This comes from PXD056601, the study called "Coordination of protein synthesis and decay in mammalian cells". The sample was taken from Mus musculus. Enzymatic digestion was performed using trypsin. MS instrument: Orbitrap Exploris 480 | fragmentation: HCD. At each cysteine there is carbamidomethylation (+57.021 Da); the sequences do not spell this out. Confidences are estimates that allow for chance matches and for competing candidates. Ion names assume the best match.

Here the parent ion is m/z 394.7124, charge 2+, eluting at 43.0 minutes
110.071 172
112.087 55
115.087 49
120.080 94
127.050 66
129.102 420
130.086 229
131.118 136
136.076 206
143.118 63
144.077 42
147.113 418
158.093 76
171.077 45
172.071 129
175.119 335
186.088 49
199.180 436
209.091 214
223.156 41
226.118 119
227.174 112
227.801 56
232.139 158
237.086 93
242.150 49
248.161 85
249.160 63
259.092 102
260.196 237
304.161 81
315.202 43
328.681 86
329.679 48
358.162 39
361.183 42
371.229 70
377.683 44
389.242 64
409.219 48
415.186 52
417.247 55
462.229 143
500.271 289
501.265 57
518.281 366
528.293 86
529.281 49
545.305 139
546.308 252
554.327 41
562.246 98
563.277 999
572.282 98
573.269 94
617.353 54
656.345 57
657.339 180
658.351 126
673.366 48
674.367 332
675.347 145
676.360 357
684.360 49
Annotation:
147.11  y1+ +K
260.20  y2+ +I
389.24  y3+ +E
518.28  y4+ +E
617.35  y5+ +V
674.37  y6+ +G
172.07  b2+ +NG
129.10  y1-H2O+
130.09  y1-NH3+
371.23  y3-H2O+
500.27  y4-H2O+
501.27  y4-NH3+
657.34  y6-NH3+
328.68  y6-H2O++
144.08  a2+
358.16  VEE internal
Peptide: NGVEEIK, 99%
Chemical formula: C33H57N9O13; Monoisotopic mass: 787.4076 Da; Precursor mass error: +3.4 ppm; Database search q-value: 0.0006